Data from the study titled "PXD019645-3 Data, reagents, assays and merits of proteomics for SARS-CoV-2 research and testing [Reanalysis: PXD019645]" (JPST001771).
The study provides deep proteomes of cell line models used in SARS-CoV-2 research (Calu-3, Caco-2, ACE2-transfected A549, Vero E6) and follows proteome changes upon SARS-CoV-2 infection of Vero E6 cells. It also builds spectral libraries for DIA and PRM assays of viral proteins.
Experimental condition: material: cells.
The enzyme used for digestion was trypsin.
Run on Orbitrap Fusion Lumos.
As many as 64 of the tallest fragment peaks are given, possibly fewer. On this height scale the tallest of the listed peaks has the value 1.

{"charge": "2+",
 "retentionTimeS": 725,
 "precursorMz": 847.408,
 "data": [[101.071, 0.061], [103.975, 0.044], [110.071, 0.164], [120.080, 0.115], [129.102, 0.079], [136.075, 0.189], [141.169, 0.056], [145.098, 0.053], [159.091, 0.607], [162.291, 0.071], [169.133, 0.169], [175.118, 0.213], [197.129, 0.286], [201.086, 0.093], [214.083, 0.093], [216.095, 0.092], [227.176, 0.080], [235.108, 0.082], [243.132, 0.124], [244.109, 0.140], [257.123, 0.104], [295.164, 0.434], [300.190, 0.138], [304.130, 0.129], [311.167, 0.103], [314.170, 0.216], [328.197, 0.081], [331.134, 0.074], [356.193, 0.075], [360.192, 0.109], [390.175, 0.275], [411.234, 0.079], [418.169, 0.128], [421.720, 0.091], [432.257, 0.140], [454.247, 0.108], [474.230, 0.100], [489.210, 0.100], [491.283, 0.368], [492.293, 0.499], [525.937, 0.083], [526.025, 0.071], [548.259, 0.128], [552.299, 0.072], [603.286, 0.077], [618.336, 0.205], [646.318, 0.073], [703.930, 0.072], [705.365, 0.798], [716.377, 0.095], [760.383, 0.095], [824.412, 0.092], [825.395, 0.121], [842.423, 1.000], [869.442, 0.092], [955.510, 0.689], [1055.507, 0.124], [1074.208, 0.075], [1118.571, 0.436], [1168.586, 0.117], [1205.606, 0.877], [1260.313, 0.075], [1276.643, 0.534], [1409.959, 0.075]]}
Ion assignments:
m/z 110.071: imm. H
m/z 136.075: imm. Y
m/z 159.091: imm. W
m/z 175.118: y1
m/z 214.083: b3-H2O
m/z 244.109: GW internal
m/z 328.197: y3-NH3
m/z 390.175: a4
m/z 418.169: b4
m/z 421.720: y7^2+
m/z 432.257: y4
m/z 489.210: b5
m/z 618.336: y5
m/z 705.365: y6
m/z 760.383: y13^2+
m/z 824.412: y7-H2O
m/z 825.395: y7-NH3
m/z 842.423: y7
m/z 955.510: y8
m/z 1118.571: y9
m/z 1205.606: y10
m/z 1276.643: y11
Proposed peptide: SSGWASYLHSWSGLR
Estimated confidence: confident
PTMs: none; Calculated mass: 1692.8009 Da; Bond coverage: 10 of 14; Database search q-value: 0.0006; Precursor neutral mass: 1692.801 Da; Residues the ladder does not order: G3-W4, S12-L14